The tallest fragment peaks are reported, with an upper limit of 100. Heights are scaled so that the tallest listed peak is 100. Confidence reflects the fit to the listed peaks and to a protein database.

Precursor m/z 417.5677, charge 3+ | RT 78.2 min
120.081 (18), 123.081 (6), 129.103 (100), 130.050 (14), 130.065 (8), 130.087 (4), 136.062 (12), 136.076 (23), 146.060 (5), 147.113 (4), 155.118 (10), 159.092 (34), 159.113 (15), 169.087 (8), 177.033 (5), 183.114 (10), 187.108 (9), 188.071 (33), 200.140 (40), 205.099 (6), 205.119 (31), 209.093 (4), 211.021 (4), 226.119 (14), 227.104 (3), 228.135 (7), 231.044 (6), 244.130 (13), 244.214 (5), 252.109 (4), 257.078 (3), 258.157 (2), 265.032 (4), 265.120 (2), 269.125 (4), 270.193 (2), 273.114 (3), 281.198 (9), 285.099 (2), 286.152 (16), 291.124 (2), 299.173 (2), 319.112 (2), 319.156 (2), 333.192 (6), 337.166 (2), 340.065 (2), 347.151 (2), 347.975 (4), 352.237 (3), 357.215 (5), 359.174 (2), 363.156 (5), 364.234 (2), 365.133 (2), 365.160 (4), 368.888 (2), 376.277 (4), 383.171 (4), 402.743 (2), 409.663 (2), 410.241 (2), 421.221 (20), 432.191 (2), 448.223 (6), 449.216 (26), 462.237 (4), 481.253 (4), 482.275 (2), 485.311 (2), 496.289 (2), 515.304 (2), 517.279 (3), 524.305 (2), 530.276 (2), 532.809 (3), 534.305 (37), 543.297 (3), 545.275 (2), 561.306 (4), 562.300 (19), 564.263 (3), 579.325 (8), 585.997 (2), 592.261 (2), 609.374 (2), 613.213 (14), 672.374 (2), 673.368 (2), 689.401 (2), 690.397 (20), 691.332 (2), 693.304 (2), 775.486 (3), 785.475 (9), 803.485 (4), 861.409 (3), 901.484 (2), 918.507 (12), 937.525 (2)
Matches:
#1 REYLKLDKW, secure
Elemental formula: C59H91N15O15; Theoretical neutral mass: 1249.6819 Da; Explained intensity: 34%; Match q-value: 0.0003; Protein's organism: Homo sapiens
Fragment assignments: immonium Y (136.076); immonium W (159.092); y1 (205.099); a2 (258.157); b2-NH3 (269.125); b2 (286.152); y2 (333.192); int KLD (357.215); a3 (421.221); b3-NH3 (432.191); y3 (448.223); b3 (449.216); int KLDK (485.311); a4 (534.305); y4-H2O (543.297); b4-NH3 (545.275); y4 (561.306); b4 (562.300); b5-NH3 (673.368); y5 (689.401); b5 (690.397); a6 (775.486); b6-H2O (785.475); b6 (803.485); b7-NH3 (901.484); b7 (918.507)

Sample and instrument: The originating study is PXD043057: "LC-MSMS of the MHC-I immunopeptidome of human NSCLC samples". Sampled organism(s): Homo sapiens. Recorded for this sample: material: lung tumor tissue; clinical group: non-small cell lung carcinoma; extract: MHC class I immunoprecipitation (W6/32), eluted peptides. No protease step here; the peptides were measured undigested. These spectra were measured on orbitrap.